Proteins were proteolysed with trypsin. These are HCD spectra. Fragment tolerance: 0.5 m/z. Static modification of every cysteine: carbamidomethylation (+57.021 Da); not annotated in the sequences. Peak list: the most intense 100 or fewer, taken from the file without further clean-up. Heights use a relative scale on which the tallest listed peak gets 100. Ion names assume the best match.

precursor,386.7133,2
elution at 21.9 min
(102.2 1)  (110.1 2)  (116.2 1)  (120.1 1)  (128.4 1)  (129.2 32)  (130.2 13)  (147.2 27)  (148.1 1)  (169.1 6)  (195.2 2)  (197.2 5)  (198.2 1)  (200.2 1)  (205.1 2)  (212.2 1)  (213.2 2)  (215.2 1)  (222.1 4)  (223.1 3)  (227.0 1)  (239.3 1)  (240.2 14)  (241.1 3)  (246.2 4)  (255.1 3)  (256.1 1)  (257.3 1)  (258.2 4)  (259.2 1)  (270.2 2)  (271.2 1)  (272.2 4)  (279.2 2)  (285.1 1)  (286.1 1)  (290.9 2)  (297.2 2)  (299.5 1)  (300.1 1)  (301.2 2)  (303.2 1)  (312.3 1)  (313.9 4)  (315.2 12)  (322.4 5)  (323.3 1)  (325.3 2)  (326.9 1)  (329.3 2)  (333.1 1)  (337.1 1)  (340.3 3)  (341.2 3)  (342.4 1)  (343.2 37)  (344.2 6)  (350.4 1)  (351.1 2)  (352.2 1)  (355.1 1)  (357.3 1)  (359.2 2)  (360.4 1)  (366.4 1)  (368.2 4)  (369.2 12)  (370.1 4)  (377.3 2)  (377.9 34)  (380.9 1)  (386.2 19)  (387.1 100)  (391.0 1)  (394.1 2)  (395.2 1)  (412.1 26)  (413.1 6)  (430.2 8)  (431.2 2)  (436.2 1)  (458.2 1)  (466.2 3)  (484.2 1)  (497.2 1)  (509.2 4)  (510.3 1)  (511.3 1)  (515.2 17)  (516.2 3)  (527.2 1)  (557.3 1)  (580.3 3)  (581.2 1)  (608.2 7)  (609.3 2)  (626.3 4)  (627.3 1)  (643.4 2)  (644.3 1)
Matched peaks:
y1 +K	147.2
y2 +V	246.2
y3 +P	343.2
y5 +GD	515.2
y6 +K	643.4
y6^2	322.4
b3 +EKG	315.2
b4 +D	430.2
b5 +P	527.2
b6 +V	626.3
y1-H2O	129.2
y3-H2O	325.3
y5-H2O	497.2
b2-H2O	240.2
b3-H2O	297.2
b4-H2O	412.1
b5-H2O	509.2
b6-H2O	608.2
p-H2O^2	377.9
b4 iso1	431.2
b5-H2O iso1	510.3
y5 iso1	516.2
b6 iso1	627.3
Match: EKGDPVK [0.99]
Calculated monoisotopic mass: 771.4127 Da | Precursor error: -0.8 ppm | Bonds covered: 6 of 6